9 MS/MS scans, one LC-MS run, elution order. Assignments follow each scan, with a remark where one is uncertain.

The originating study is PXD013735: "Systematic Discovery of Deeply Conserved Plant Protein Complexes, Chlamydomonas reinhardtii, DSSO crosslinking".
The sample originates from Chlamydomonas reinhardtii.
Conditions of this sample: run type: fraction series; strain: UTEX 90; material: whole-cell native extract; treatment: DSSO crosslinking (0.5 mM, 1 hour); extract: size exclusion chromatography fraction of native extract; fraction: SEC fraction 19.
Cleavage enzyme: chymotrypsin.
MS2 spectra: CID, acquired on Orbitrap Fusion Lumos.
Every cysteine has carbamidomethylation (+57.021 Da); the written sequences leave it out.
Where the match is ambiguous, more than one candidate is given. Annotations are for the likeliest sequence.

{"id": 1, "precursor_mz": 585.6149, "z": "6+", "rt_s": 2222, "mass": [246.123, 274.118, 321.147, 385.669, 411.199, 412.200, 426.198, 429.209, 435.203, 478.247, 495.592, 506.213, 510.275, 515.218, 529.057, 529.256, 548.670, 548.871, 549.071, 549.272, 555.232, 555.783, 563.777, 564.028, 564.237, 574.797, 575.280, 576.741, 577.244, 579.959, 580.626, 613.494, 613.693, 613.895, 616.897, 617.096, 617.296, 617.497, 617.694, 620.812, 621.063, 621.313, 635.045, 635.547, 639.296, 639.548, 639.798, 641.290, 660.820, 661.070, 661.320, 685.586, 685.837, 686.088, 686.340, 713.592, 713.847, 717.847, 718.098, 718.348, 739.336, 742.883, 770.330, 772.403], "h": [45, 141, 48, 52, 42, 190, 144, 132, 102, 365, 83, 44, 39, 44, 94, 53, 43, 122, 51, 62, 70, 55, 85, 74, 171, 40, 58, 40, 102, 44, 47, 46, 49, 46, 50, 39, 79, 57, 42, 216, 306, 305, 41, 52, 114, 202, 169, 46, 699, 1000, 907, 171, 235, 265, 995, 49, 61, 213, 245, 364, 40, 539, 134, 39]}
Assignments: 478.247 y8^2+, 429.209 b4, 641.290 b6, 770.330 b7, 575.280 y10-H2O^2+, 411.199 b4-H2O
Rank 1: VQSNPDEVCPAGWKPGDKTM[Oxidation]KPDPKGSKEYF
Est. probability: 0.60
Could also be: other, probability 0.40

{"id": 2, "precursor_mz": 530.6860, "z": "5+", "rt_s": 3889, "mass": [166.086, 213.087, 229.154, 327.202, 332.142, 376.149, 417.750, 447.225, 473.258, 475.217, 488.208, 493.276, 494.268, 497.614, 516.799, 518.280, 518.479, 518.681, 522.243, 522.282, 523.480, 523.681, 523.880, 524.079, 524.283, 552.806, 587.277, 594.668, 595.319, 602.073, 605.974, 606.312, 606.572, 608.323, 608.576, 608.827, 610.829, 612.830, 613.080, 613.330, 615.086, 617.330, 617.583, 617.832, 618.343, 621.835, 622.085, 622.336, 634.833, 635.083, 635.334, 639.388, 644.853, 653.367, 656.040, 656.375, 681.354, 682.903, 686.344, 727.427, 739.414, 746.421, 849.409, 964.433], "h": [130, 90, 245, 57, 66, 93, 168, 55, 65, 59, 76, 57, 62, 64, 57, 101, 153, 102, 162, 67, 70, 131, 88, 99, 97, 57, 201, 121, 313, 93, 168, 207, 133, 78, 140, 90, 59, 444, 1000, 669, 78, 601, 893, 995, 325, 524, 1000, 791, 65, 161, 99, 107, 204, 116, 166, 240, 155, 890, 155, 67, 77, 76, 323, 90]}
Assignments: 166.086 y1, 552.806 y10^2+, 617.330 y11^2+, 681.354 y12^2+, 605.974 y16^3+, 417.750 b7^2+, 595.319 b10^2+, 644.853 b11^2+, 493.276 y9-H2O^2+, 608.323 y11-H2O^2+, 522.282 b9-NH3^2+, 606.312 y16^3+ M+1, 608.827 y11-H2O^2+ M+1
Rank 1: IIRSINHPEEVQETVHKLASTTF
Est. probability: 0.90
PTMs: none | Calculated monoisotopic mass: 2648.3922 Da | Order taken from the database: I1-H7, P8-E10, T14-T22

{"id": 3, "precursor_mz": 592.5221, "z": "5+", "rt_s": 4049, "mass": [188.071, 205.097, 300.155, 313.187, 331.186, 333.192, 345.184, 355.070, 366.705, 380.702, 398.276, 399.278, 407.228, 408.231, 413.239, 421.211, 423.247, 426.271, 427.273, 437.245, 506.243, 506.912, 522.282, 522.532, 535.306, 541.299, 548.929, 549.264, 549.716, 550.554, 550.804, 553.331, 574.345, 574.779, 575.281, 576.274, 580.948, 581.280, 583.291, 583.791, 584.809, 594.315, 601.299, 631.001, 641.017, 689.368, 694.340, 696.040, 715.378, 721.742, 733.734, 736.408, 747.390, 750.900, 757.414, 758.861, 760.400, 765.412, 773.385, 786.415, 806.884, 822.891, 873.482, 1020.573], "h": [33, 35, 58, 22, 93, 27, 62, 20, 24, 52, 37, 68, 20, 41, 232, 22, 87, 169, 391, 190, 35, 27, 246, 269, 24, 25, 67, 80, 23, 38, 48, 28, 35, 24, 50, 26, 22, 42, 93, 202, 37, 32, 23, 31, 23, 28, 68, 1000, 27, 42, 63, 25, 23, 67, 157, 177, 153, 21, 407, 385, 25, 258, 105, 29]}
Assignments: 696.040 y19^3+, 733.734 y20^3+, 757.414 y21^3+, 205.097 b2, 333.192 b3, 576.274 b5, 345.184 b6^2+, 760.400 b7, 380.702 b7^2+, 873.482 b8, 437.245 b8^2+, 535.306 b10^2+
Rank 1: FGKNEIAIPVYGSIAEATRKHPKADVF
Est. probability: 0.90
PTMs: none | Calculated monoisotopic mass: 2957.5763 Da | Order taken from the database: F1-G2, N4-E5, P9-V10, Y11-F27

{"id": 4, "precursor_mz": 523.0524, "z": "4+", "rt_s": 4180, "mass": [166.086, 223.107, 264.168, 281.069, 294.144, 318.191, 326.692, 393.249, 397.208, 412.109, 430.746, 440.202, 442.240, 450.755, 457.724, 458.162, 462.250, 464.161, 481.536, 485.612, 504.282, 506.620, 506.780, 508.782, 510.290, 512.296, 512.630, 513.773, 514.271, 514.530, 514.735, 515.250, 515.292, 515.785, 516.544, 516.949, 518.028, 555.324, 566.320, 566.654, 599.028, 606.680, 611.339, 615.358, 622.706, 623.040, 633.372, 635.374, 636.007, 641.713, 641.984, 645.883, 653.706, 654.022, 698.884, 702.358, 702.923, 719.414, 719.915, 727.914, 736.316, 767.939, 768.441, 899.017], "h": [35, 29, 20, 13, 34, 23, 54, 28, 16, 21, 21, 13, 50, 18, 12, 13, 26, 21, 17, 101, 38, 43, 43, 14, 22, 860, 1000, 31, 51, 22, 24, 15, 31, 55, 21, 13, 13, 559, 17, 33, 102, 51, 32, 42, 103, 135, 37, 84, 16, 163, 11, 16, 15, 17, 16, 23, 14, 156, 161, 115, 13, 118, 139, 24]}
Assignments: 166.086 y1, 393.249 y3, 635.374 y5, 318.191 y5^2+, 430.746 y7^2+, 719.414 y13^2+, 767.939 y14^2+, 512.296 y14^3+, 442.240 b4, 555.324 b5, 326.692 b6^2+, 615.358 b12^2+, 727.914 b14^2+, 485.612 b14^3+, 566.320 b16^3+, 504.282 y4-H2O, 512.630 y14^3+ M+1, 566.654 b16^3+ M+1, 719.915 y13^2+ M+1, 768.441 y14^2+ M+1
Rank 1: RLDGIPPAPRGVPQIEVKF
Est. probability: 0.90
PTMs: none | Calculated monoisotopic mass: 2088.1844 Da | Order taken from the database: R1-G4, P7-V12, P13-Q14, I15-E16, V17-K18

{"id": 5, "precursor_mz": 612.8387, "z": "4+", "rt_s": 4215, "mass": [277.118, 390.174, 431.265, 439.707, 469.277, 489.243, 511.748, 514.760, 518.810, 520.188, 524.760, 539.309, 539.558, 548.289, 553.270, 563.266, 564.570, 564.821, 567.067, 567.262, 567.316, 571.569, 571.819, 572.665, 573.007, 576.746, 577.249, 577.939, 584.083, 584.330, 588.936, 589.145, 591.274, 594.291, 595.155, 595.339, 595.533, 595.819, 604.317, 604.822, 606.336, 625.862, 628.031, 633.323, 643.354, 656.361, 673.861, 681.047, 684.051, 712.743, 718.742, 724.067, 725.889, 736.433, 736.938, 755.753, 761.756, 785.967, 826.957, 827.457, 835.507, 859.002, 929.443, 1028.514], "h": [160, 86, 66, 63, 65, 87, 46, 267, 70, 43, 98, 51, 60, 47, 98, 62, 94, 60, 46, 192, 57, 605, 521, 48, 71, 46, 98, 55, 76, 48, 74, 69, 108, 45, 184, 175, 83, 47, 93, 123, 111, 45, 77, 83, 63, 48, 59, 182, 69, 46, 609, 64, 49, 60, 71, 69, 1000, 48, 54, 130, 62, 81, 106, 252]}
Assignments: 736.433 y13^2+, 785.967 y14^2+, 835.507 y15^2+, 628.031 y17^3+, 584.083 y21^4+, 567.262 b5, 390.174 b7^2+, 439.707 b8^2+, 489.243 b9^2+, 524.760 b10^2+, 553.270 b11^2+, 673.861 b13^2+, 643.354 b18^3+, 681.047 b19^3+, 718.742 b20^3+, 761.756 b21^3+, 277.118 y2-H2O, 584.330 y21^4+ M+1, 736.938 y13^2+ M+1
Rank 1: DASRHPDVVAGIKTPRQVLLEF
Est. probability: 0.99
PTMs: none | Calculated monoisotopic mass: 2447.3285 Da | Order taken from the database: A2-H5, P6-D7, I12-K13, T14-V18

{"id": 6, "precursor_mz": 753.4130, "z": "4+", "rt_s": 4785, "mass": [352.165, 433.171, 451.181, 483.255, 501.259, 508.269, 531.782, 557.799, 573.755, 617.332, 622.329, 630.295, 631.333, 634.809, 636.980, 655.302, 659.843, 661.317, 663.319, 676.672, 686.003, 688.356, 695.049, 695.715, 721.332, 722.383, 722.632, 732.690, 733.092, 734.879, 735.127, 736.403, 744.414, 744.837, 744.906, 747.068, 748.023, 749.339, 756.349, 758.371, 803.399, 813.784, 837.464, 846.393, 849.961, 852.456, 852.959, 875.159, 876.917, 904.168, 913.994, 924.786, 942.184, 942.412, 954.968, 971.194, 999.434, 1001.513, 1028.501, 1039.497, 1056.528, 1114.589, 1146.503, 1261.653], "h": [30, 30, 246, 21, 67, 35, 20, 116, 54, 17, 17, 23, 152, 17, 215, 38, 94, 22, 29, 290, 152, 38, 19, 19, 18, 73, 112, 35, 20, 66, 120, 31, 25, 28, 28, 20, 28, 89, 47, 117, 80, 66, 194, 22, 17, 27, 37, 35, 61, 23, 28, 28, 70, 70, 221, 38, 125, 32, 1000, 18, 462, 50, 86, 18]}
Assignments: 736.403 y13^2+, 849.961 y15^2+, 913.994 y17^2+, 695.049 y20^3+, 813.784 y24^3+, 837.464 y25^3+, 875.159 y26^3+, 904.168 y27^3+, 942.184 y28^3+, 971.194 y29^3+, 483.255 b5-H2O
Rank 1: VSNSIAGSVIGKAGANIEQLQRSSGARVQL
Est. probability: 0.90
PTMs: none | Calculated monoisotopic mass: 3009.6319 Da | Order taken from the database: G7-I10, G11-A13, G14-A15, N16-I17, E18-L30

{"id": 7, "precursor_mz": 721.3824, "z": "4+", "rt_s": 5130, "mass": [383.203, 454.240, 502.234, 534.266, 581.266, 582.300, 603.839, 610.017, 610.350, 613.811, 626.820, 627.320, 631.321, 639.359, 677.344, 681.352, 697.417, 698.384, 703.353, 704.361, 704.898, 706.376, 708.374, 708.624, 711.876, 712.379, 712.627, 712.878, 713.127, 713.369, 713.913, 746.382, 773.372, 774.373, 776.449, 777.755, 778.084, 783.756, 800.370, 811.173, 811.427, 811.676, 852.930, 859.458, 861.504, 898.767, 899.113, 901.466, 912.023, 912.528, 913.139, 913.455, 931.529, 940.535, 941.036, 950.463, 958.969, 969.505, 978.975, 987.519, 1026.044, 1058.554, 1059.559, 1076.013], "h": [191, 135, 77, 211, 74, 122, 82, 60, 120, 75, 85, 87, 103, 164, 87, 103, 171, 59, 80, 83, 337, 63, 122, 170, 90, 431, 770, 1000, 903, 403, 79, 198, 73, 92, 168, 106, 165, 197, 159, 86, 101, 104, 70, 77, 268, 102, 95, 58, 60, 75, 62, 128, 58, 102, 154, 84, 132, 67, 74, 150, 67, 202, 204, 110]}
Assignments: 776.449 y13^2+, 861.504 y15^2+, 912.023 y16^2+, 940.535 y17^2+, 783.756 y22^3+, 534.266 b5, 631.321 b6, 502.234 b10^2+, 581.266 b12^2+, 931.529 y17-H2O^2+, 912.528 y16^2+ M+1, 941.036 y17^2+ M+1
Rank 1: KNSGFPGSNNGTGLFQTIVGLKVREVY
Est. probability: 0.60
Could also be: other, probability 0.40

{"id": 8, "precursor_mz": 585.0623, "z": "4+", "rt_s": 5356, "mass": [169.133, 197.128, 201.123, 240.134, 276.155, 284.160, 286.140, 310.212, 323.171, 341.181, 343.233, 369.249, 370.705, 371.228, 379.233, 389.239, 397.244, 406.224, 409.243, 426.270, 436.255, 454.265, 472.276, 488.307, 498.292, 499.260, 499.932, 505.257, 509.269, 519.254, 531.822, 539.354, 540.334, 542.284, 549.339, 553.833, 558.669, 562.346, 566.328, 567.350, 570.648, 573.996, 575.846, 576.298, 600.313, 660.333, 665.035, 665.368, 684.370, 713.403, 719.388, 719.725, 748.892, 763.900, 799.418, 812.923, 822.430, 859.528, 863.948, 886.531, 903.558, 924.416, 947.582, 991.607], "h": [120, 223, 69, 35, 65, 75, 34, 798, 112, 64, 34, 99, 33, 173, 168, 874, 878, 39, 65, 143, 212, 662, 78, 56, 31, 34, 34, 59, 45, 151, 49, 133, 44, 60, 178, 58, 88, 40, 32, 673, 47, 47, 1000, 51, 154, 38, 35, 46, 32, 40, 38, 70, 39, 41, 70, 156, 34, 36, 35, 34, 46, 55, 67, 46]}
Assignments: 600.313 y4, 713.403 y5, 763.900 y12^2+, 799.418 y13^2+, 499.260 b4, 370.705 b6^2+, 406.224 b7^2+, 684.370 b12^2+, 748.892 b13^2+, 812.923 b14^2+, 542.284 b14^3+, 665.035 b17^3+, 719.388 b18^3+, 665.368 b17^3+ M+1, 719.725 b18^3+ M+1
Rank 1: RVNELQAADRTLEQIVRYY
Est. probability: 0.90
PTMs: none | Calculated monoisotopic mass: 2336.2237 Da | Order taken from the database: R1-E4, L5-Q6, A8-L12, V16-R17

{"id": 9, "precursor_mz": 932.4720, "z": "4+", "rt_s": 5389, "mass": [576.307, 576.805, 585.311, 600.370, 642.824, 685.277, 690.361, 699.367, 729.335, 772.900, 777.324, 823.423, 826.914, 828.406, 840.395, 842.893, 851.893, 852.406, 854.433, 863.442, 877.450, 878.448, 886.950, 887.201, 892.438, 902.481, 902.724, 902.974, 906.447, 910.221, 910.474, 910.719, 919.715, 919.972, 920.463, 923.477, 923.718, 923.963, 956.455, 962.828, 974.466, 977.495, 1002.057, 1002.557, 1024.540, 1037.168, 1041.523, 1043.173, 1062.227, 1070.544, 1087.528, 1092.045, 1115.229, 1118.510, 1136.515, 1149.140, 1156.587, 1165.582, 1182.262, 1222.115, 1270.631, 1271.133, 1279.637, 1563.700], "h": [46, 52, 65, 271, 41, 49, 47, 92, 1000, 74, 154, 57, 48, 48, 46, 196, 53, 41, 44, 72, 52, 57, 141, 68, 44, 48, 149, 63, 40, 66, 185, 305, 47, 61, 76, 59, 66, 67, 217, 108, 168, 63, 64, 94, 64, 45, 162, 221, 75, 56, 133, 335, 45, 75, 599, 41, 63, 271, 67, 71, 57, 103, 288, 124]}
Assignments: 863.442 y16^2+, 919.972 y17^2+, 977.495 y18^2+, 1041.523 y19^2+, 1092.045 y20^2+, 1165.582 y21^2+, 1222.115 y22^2+, 1279.637 y23^2+, 1043.173 y29^3+, 600.370 b6, 1070.544 b11, 585.311 b12^2+, 642.824 b13^2+, 699.367 b14^2+, 772.900 b15^2+, 823.423 b16^2+, 854.433 y16-H2O^2+, 1270.631 y23-H2O^2+, 1271.133 y23-NH3^2+, 576.307 b12-H2O^2+, 690.361 b14-H2O^2+, 878.448 b17-H2O^2+, 576.805 b12-H2O^2+ M+1
Rank 1: KVATTVPGDNSVDLFTQDLGVVVIM[Oxidation]DESGKEVKGY
Est. probability: 0.90
PTMs: oxidation on M25 | Calculated monoisotopic mass: 3725.8710 Da | Order taken from the database: K1-V6, P7-S11, G20-Y35